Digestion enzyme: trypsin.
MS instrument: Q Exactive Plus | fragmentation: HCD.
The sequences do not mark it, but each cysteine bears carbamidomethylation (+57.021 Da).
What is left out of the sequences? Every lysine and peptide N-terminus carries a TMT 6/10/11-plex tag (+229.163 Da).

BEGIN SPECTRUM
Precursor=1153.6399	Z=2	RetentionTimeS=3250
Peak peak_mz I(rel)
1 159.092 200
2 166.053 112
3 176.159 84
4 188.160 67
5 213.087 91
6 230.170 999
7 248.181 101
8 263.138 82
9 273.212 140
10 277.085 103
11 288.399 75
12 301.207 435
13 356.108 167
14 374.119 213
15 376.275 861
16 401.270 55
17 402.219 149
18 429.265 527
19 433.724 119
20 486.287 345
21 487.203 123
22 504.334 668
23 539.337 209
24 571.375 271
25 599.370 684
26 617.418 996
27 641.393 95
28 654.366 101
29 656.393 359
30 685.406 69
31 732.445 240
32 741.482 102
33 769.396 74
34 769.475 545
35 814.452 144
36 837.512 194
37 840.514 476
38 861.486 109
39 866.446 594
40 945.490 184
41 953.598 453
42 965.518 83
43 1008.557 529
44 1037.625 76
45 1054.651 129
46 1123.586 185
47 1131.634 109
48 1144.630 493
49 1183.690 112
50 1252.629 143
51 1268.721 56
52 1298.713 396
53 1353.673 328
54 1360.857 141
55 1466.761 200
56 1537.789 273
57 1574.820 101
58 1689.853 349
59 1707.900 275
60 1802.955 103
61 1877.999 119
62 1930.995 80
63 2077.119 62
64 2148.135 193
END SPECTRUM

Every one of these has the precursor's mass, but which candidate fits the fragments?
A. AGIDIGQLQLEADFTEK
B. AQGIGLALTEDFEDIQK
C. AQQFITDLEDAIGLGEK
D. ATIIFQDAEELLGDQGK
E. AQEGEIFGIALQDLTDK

Answer: B, AQGIGLALTEDFEDIQK.

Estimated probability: 99%
Ions assigned:
ion	m/z
intact tag	230.170
a1	273.212
b1	301.207
y1	376.275
a2	401.270
b2	429.265
b3	486.287
y2	504.334
a4	571.375
b4	599.370
y3	617.418
b5	656.393
y4	732.445
a6	741.482
y11 2+	769.396
b6	769.475
b7	840.514
y5	861.486
b8	953.598
y6	1008.557
b9-NH3	1037.625
b9	1054.651
y7	1123.586
p-H2O 2+	1144.630
b10	1183.690
y8	1252.629
b11	1298.713
y9	1353.673
y10	1466.761
y11	1537.789
b13	1574.820
b14	1689.853
y13	1707.900
y15	1877.999
b16	1930.995